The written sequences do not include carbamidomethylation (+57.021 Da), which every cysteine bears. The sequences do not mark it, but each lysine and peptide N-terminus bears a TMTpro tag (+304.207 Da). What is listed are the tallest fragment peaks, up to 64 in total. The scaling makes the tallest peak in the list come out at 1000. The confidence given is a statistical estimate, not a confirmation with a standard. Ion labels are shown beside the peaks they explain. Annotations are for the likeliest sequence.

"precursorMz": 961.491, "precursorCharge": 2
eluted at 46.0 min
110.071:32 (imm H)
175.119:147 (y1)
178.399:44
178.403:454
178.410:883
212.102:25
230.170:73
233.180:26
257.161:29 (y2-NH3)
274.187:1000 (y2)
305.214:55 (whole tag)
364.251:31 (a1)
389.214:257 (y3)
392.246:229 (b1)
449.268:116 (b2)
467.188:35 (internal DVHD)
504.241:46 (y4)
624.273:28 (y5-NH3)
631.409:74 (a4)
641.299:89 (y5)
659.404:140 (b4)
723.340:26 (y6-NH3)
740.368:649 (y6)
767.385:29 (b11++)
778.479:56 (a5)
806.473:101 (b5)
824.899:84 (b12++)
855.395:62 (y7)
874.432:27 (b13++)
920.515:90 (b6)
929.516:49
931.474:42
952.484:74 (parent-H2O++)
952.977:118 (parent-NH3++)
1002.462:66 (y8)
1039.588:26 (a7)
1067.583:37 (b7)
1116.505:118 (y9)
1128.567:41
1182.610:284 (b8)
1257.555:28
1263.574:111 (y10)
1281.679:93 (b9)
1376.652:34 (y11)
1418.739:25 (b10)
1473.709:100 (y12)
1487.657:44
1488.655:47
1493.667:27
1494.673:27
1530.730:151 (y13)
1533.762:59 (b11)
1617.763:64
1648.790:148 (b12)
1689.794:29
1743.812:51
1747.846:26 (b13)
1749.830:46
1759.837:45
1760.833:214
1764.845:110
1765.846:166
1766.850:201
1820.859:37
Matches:
* SGPLFNFDVHDDVR (very strong)
Calculated mass: 1920.9655 Da; Explained intensity: 64%; Backbone bonds with an ion: 13 of 13; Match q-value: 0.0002; Protein match: Protein FAM50A (FAM50A, Q14320); Residues: 276-289

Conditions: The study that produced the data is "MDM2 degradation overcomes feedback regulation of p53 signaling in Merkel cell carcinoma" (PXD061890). The sample was prepared from Homo sapiens. Proteins were digested with trypsin. Mass spectrometer: Orbitrap Fusion Lumos. Fragmentation method: HCD.